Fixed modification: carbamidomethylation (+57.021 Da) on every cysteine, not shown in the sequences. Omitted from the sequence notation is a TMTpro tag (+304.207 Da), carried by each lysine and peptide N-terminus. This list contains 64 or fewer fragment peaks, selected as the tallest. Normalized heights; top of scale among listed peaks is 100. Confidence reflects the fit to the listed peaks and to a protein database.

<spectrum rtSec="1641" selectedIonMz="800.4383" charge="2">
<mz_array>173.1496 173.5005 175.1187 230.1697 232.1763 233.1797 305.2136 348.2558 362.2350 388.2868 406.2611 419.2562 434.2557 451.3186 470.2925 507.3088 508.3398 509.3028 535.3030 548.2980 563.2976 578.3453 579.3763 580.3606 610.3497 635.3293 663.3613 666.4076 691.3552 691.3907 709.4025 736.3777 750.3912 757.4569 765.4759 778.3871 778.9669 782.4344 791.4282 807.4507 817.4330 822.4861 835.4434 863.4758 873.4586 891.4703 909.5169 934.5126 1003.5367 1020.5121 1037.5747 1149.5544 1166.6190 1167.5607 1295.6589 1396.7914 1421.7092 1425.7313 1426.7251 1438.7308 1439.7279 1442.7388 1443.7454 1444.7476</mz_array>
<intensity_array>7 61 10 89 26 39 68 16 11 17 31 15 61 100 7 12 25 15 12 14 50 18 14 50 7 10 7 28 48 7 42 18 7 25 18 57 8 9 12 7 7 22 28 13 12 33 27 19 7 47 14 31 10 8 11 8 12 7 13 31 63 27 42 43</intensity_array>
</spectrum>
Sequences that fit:
1. EEQSLEEK (very strong, 99%)
Theoretical neutral mass: 1598.8649 Da; Bonds covered: 7 of 7; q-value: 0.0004; Stretches of unproven order: none
Fragment ions:
m/z 305.2136: whole tag
m/z 406.2611: a1
m/z 434.2557: b1
m/z 451.3186: y1
m/z 535.3030: a2
m/z 563.2976: b2
m/z 580.3606: y2
m/z 663.3613: a3
m/z 691.3552: b3
m/z 691.3907: y3-H2O
m/z 709.4025: y3
m/z 750.3912: a4
m/z 778.3871: b4
m/z 791.4282: precursor-H2O 2+
m/z 822.4861: y4
m/z 863.4758: a5
m/z 873.4586: b5-H2O
m/z 891.4703: b5
m/z 909.5169: y5
m/z 1020.5121: b6
m/z 1037.5747: y6
m/z 1149.5544: b7
m/z 1166.6190: y7

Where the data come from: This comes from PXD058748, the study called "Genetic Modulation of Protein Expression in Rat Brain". The specimen is from Rattus norvegicus. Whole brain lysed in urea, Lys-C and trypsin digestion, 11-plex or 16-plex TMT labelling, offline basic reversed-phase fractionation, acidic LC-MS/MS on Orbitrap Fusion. Recorded for this sample: material: whole brain. Proteolysis was carried out with trypsin. The instrument was Orbitrap Fusion, and the fragmentation method was HCD.